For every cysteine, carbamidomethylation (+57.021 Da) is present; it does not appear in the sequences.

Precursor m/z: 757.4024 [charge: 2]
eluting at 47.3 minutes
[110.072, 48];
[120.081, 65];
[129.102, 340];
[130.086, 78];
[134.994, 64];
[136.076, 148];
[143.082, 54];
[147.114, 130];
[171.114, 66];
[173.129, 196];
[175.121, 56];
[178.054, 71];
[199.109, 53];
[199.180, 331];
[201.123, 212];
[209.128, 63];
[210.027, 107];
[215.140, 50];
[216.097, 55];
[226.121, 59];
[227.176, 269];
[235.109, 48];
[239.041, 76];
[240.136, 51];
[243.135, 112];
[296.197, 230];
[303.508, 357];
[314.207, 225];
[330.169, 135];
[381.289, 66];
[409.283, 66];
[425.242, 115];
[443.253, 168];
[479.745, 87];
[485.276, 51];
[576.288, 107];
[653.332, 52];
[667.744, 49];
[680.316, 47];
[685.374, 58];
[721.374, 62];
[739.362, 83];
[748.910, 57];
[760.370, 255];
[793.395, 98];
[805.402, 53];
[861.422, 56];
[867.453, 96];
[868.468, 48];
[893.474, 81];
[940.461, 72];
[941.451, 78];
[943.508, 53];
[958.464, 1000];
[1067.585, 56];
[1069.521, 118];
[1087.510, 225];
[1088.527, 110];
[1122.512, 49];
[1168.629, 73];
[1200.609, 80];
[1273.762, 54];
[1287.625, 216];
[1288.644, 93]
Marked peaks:
147.11 y1 +K
576.29 y5
760.37 y7 +PS
861.42 y8 +T
958.46 y9 +P
479.75 y9 2+
1087.51 y10 +E
1200.61 y11 +I
1287.63 y12 +S
227.18 b2 +LL
314.21 b3 +S
129.10 y1-H2O
130.09 y1-NH3
940.46 y9-H2O
941.45 y9-NH3
1069.52 y10-H2O
296.20 b3-H2O
409.28 b4-H2O
199.18 a2
171.11 int(PT-CO)
173.13 int(LS-CO)
199.11 int(PT)
201.12 int(LS)
215.14 int(IE-CO)
243.14 int(IE)
330.17 int(SIE)
443.25 int(LSIE)
Ranking:
  LLSIEPTPSPNSMK | secure, 99%
Modified residues: none | Chemical formula: C66H112N16O22S | Theoretical neutral mass: 1512.7858 Da | Precursor error: +2.9 ppm | Bond coverage: 8 of 13 | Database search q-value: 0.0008 | Measured neutral mass: 1512.790 Da

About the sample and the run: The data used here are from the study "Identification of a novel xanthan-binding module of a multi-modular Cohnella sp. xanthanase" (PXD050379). Sample: Cohnella sp. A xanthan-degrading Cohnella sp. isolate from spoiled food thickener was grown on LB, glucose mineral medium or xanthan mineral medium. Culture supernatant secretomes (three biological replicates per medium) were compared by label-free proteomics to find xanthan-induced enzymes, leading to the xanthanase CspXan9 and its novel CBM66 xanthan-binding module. The sample: strain: 56 VKM B-36720; genome: JAZDQE000000000; material: culture supernatant (secretome); extract: in-gel tryptic digest. Enzyme: trypsin. Instrument: Q Exactive HF, HCD.